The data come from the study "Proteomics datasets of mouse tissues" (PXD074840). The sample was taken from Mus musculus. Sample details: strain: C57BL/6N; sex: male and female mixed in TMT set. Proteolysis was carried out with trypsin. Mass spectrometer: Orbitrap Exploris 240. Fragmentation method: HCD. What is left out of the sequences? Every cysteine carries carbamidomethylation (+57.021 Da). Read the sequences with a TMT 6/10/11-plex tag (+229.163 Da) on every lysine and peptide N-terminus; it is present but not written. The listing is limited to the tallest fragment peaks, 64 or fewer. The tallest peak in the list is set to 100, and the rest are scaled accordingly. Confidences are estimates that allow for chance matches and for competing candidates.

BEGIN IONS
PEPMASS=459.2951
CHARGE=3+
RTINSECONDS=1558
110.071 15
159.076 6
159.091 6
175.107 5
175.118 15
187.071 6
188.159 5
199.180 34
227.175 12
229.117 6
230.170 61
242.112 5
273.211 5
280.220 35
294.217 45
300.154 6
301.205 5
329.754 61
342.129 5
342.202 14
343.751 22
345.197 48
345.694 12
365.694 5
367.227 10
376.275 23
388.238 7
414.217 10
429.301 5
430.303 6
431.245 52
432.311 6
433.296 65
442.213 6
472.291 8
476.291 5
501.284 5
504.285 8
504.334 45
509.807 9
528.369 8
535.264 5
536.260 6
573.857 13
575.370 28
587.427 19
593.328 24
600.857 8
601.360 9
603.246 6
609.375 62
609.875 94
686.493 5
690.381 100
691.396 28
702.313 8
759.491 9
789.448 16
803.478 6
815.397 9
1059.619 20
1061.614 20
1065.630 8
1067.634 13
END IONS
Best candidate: KVLHQHR
Probability: 65%
Alternatives: other - 35%
Fragment annotation:
m/z 110.071: imm H
m/z 175.118: y1
m/z 230.170: intact tag
m/z 294.217: b1 2+
m/z 343.751: b2 2+
m/z 345.694: y5 2+
m/z 587.427: b1
m/z 686.493: b2
m/z 690.381: y5
m/z 789.448: y6